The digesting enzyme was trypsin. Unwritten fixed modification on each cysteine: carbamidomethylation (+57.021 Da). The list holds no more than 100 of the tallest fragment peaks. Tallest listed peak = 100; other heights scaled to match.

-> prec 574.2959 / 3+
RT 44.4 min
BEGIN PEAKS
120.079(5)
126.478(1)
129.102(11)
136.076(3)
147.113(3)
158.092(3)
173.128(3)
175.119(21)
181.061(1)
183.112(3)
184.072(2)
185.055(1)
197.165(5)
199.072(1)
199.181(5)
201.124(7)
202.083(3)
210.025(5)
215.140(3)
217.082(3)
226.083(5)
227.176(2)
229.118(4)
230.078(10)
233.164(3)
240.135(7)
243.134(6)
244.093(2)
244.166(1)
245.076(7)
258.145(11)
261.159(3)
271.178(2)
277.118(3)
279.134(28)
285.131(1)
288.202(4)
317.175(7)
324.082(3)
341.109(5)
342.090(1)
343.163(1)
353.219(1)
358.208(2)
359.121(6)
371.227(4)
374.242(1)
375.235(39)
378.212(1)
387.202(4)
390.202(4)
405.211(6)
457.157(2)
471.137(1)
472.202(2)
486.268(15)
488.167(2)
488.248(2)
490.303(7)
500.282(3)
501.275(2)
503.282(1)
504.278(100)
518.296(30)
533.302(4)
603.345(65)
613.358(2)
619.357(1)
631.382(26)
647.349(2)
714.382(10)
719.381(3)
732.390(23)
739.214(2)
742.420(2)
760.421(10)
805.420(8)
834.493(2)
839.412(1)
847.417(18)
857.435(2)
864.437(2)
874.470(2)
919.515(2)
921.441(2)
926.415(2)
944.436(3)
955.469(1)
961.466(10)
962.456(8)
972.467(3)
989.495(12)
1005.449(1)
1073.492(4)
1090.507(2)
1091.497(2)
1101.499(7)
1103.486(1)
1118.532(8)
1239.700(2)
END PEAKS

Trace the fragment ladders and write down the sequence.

The uncharged mass of the precursor at m/z 574.2959 (3+) is 1719.866 Da.

y series read C-terminus first; origin at water plus a proton (19.018):
y1 175.119: +156.101 = R
y2 288.202: +113.083 = L/I
y3 375.235: +87.033 = S
y4 504.278: +129.043 = E
y5 603.345: +99.067 = V
y6 732.390: +129.045 = E
y7 847.417: +115.027 = D
y8 961.466: +114.049 = N
y9 1090.507: +129.041 = E
Difference between MH+ and the last y ion: 630.37 = an unread stretch

b-ion series, N-terminus onward, starting at 1.007 (a proton):
b2 258.145: +257.138 = tentatively E + K, or R + T, order unknown
b3 405.211: +147.066 = F
b4 518.296: +113.085 = L/I
b5 631.382: +113.086 = L/I
b6 760.421: +129.039 = E
b7 874.470: +114.049 = N
b8 989.495: +115.025 = D
b9 1118.532: +129.037 = E

The steps fix [gap 257.138]FLLENDEVESLR, where a mass stands for residues that they leave open. Mass does not tell L from I, so L stands for either.

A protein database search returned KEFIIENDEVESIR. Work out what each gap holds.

The gap of 257.138 is KE, calculated 257.138.
Calculated mass 1719.868 Da; observed 1719.866 Da.

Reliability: 0.99
Fragment assignments:
- immonium F, 120.08
- y1-NH3, 158.09
- internal-SI-CO, 173.13
- y1, 175.12
- internal-SI-H2O, 183.11
- internal-ES-H2O, 199.07
- internal-II-CO, 199.18
- internal-SI, 201.12
- internal-ND-CO, 202.08
- internal-IE-CO, 215.14
- internal-ES, 217.08
- internal-EN-H2O, 226.08
- internal-II, 227.18
- internal-EV, 229.12
- internal-ND, 230.08
- internal-FI-CO, 233.16
- b2-H2O, 240.14
- internal-IE, 243.13
- internal-EN, 244.09
- internal-DE, 245.08
- b2, 258.15
- internal-FI, 261.16
- y2-NH3, 271.18
- internal-EF, 277.12
- y2, 288.20
- internal-END-H2O, 341.11
- y3-NH3, 358.21
- internal-END, 359.12
- internal-FII, 374.24
- y3, 375.24
- b3-H2O, 387.20
- internal-EFI, 390.20
- b3, 405.21
- internal-IEND, 472.20
- y4-H2O, 486.27
- a4, 490.30
- b4-H2O, 500.28
- b4-NH3, 501.28
- y4, 504.28
- b4, 518.30
- y5, 603.35
- b5, 631.38
- y6-H2O, 714.38
- y6, 732.39
- b6-H2O, 742.42
- b6, 760.42
- y7, 847.42
- b7-NH3, 857.44
- b7, 874.47
- y8-NH3, 944.44
- y8, 961.47
- b8-NH3, 972.47
- b8, 989.50
- y9, 1090.51
- b9-NH3, 1101.50
- b9, 1118.53